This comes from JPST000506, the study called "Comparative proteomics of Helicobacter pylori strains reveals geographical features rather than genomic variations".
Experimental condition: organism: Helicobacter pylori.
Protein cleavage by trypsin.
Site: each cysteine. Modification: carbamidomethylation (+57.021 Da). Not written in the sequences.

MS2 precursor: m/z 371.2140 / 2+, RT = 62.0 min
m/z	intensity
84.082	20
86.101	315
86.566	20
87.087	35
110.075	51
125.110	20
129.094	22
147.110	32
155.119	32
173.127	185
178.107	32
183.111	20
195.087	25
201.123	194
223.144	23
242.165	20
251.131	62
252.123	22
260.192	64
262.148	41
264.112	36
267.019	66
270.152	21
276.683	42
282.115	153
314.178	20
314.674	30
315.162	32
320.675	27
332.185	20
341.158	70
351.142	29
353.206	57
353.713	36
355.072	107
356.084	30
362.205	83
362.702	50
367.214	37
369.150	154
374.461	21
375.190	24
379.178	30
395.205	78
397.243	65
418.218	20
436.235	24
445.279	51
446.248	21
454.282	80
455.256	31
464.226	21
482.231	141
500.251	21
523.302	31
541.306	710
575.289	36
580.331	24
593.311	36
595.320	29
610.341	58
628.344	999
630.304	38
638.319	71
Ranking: {"LSSGHLK": "confident"}
Modifications: none
Chemical formula: C32H56N10O10
Monoisotopic mass: 740.4181 Da
Bond coverage: 6 of 6
Precursor neutral mass: 740.413 Da
Identified fragments: 147.110 -> y1 | 260.192 -> y2 | 397.243 -> y3 | 454.282 -> y4 | 541.306 -> y5 | 628.344 -> y6 | 314.674 -> y6(2+) | 201.123 -> b2 | 482.231 -> b5 | 595.320 -> b6 | 523.302 -> y5-H2O | 262.148 -> y5-H2O(2+) | 610.341 -> y6-H2O | 183.111 -> b2-H2O | 270.152 -> b3-H2O | 464.226 -> b5-H2O | 173.127 -> a2 | 362.205 -> parent-H2O(2+) | 362.702 -> parent-NH3(2+) | 195.087 -> internal GH | 264.112 -> internal SGH-H2O | 282.115 -> internal SGH | 369.150 -> internal SSGH | 395.205 -> internal SGHL | 84.082 -> Imm-K-NH3